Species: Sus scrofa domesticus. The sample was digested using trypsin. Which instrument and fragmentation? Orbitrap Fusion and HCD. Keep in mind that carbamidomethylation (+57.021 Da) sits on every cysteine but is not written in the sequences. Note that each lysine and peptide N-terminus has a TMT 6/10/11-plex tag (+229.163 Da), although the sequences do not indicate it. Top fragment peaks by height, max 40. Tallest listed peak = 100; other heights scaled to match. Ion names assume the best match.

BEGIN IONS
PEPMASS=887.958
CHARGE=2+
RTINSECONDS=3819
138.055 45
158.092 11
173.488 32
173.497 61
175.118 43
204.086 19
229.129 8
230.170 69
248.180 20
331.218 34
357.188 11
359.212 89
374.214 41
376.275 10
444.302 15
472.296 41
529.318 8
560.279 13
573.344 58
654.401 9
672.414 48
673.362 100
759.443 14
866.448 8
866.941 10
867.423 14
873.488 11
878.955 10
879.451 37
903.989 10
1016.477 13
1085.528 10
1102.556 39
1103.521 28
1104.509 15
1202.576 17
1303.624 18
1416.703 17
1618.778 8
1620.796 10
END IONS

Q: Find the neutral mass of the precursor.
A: 1773.901 Da [(m/z − 1.00728) × 2].

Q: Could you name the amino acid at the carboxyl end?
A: R, that is, arginine.

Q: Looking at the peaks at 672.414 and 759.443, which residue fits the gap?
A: The gap comes to 87.029. The residue that fits is serine (S), residue mass 87.032.

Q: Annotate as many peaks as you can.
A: 175.12: y1 +R, 374.21: y4 +AGA, 560.28: y6 +GE, 673.36: y7 +I, 1016.48: y10 +NND, 1202.58: y12 +VS, 1303.62: y13 +T, 1416.70: y14 +L, 359.21: b1 +E, 472.30: b2 +L, 573.34: b3 +T, 672.41: b4 +V, 759.44: b5 +S, 873.49: b6 +N, 1102.56: b8 +ND, 158.09: y1-NH3, 229.13: y2-NH3, 357.19: y4-NH3, 654.40: b4-H2O, 1085.53: b8-NH3, 331.22: a1, 444.30: a2, 878.96: precursor-H2O 2+, 879.45: precursor-NH3 2+, 230.17: whole tag

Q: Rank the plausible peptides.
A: ELTVSNNDIGEAGAR
Certainty: confident
Next best: none close

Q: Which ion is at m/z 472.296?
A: The peak at m/z 472.296 is assigned to b2, which represents the first 2 residues (EL), charge 1+.